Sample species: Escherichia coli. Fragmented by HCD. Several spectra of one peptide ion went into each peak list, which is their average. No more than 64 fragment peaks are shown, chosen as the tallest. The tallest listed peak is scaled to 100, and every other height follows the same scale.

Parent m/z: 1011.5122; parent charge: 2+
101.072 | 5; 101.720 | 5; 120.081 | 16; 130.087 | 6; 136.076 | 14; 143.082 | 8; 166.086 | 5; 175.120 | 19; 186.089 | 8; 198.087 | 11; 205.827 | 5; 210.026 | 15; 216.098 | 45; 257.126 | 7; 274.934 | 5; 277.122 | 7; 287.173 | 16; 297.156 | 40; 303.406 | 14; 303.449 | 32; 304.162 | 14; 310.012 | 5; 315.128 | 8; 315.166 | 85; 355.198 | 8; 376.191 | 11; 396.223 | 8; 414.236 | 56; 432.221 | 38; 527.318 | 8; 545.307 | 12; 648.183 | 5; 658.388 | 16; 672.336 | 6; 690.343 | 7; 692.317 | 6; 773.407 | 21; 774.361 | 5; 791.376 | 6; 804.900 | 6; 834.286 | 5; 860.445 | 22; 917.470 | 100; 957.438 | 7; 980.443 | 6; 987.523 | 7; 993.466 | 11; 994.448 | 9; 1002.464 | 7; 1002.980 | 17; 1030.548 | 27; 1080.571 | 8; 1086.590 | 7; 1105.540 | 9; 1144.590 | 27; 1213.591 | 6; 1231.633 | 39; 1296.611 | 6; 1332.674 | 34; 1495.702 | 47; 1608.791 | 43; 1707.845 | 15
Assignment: NTVVIM[+31.9898]TSNLGSDLIQER, 0.99
Mods: dioxidation on M6 | Elemental formula: C83H144N24O32S | Backbone bonds with an ion: 16 of 17 | Protein match: Chaperone protein ClpB (clpB, P63284) | Stretches of unproven order: N1-T2
Identified fragments: 101.07: immonium Q | 175.12: y1 | 198.09: b2-H2O | 216.10: b2 | 277.12: IM[+31.9898] internal | 287.17: a3 | 297.16: b3-H2O | 304.16: y2 | 315.17: b3 | 376.19: VIM[+31.9898] internal | 396.22: b4-H2O | 414.24: b4 | 432.22: y3 | 527.32: b5 | 545.31: y4 | 658.39: y5 | 672.34: b6-H2O | 690.34: b6 | 773.41: y6 | 774.36: b7-NH3 | 804.90: y14(2+) | 860.45: y7 | 917.47: y8 | 1002.98: prec-NH3(2+) | 1030.55: y9 | 1105.54: b10 | 1144.59: y10 | 1231.63: y11 | 1332.67: y12 | 1495.70: y13 | 1608.79: y14 | 1707.85: y15